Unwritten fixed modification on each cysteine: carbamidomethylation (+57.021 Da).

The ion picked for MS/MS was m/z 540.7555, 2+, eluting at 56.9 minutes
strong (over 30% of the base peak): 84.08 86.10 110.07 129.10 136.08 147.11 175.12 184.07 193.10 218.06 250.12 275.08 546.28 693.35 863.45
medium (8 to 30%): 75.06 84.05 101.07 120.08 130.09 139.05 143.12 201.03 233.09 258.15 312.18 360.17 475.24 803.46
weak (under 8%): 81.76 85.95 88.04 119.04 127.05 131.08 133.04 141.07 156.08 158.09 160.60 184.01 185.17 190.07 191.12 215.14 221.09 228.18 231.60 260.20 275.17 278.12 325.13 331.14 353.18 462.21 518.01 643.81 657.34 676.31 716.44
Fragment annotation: 175.12 = y1 +R, 312.18 = y2 +H, 475.24 = y3 +Y, 546.28 = y4 +A, 693.35 = y5 +F, 863.45 = y7 +GI, 218.06 = b2 +GC, 275.08 = b3 +G, 158.09 = y1-NH3, 190.07 = a2, 331.14 = internal CGI, 86.10 = imm(L/I), 110.07 = imm(H), 120.08 = imm(F), 133.04 = imm(C(cam)), 136.08 = imm(Y)
Suggested sequence: GCGIFAYHR
Confidence: 0.99
Not ruled out: nothing close
Precursor mass error: -0.6 ppm | Precursor neutral mass: 1079.496 Da | Order not shown by the fragments: G1-C2

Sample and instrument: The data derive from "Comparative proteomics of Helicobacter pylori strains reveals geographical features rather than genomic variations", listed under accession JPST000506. Recorded for this sample: organism: Helicobacter pylori. Protease for the digest: trypsin.